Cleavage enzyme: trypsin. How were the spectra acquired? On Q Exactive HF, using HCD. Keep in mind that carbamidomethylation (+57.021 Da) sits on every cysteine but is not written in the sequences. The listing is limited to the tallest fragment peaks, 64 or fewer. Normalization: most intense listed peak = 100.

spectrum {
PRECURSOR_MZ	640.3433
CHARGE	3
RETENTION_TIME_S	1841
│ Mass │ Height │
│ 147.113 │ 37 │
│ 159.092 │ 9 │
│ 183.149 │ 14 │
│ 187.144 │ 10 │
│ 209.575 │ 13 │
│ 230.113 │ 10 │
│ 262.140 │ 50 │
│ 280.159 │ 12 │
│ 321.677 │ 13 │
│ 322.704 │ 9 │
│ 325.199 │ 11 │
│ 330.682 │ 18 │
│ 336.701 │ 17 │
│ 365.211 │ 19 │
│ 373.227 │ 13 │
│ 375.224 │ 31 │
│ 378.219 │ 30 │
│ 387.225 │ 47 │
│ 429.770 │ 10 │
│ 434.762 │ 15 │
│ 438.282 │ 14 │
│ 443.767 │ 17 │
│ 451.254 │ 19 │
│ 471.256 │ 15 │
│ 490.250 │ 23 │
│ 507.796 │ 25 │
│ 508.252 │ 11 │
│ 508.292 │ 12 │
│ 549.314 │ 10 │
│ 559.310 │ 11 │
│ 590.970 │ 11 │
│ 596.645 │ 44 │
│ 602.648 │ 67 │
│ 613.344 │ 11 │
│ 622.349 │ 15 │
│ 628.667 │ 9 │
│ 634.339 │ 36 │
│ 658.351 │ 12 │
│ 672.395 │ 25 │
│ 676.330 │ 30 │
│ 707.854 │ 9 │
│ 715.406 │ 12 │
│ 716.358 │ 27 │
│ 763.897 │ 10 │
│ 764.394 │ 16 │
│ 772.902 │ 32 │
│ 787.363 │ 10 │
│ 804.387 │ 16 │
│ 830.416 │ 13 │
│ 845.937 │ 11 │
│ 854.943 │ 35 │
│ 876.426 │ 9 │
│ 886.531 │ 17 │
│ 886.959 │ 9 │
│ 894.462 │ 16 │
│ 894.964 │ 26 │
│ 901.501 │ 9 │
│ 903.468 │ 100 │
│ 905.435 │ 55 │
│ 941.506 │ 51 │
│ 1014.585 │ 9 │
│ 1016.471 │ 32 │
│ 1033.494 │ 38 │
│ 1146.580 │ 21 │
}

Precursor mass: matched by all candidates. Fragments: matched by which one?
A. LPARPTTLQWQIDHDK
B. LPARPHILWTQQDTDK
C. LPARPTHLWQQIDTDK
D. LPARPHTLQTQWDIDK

D - LPARPHTLQTQWDIDK.

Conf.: 99%
Interpreted peaks: y1 (147.113), immonium W (159.092), a2 (183.149), int(QT) (230.113), y2 (262.140), int(PAR) (325.199), b6^2+ (336.701), y3 (375.224), b7-18^2+ (378.219), b7^2+ (387.225), b8-18^2+ (434.762), b4 (438.282), b8^2+ (443.767), int(LQTQ) (471.256), y4 (490.250), b9^2+ (507.796), b10-18^2+ (549.314), int(PARPH) (559.310), y15^3+ (602.648), b11-18^2+ (613.344), b11^2+ (622.349), prec-18^3+ (634.339), b6 (672.395), y5 (676.330), b13-18^2+ (763.897), b13-17^2+ (764.394), b13^2+ (772.902), y6-17 (787.363), y6 (804.387), y14-18^2+ (845.937), y14^2+ (854.943), b8 (886.531), b15^2+ (886.959), y15-18^2+ (894.462), y15-17^2+ (894.964), y15^2+ (903.468), y7 (905.435), b9 (1014.585), y8-17 (1016.471), y8 (1033.494), y9 (1146.580)